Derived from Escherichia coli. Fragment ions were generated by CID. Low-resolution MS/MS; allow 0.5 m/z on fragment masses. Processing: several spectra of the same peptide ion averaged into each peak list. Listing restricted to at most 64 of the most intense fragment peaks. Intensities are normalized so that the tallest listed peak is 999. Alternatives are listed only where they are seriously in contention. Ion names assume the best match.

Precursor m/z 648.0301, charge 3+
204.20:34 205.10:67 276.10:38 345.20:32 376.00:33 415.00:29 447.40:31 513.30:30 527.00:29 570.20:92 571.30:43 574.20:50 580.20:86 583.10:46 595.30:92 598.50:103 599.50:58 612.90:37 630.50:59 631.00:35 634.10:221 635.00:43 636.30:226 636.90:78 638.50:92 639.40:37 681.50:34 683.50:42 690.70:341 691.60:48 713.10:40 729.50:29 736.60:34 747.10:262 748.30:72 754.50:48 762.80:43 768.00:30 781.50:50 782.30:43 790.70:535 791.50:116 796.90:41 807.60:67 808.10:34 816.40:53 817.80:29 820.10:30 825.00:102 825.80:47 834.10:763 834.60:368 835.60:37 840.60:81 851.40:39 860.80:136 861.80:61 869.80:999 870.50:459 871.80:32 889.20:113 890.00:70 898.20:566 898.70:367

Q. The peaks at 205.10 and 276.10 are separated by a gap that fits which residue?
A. The spacing comes out at 71.00. That corresponds to alanine (A), residue mass 71.04.

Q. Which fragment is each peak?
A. 376.00 -> y4 | 570.20 -> y6 +GH | 598.50 -> y12++ | 634.10 -> y13++ +A | 690.70 -> y14++ +L | 790.70 -> y16++ +SL | 205.10 -> b2 +FG | 276.10 -> b3 +A | 595.30 -> b12++ | 898.70 -> b19++ | 825.00 -> y17-H2O++ | 580.20 -> y18+++ or b18+++ | 747.10 -> y15++ or b8 | 834.10 -> y17++ or b9 | 869.80 -> b18++ or y18++ | 571.30 -> y6 isotope

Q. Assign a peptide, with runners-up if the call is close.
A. FGASSLLASLLKALGHGDGK 99%

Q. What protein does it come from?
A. Deoxyribose-phosphate aldolase (deoC, P0A6L0), residues 235 to 254.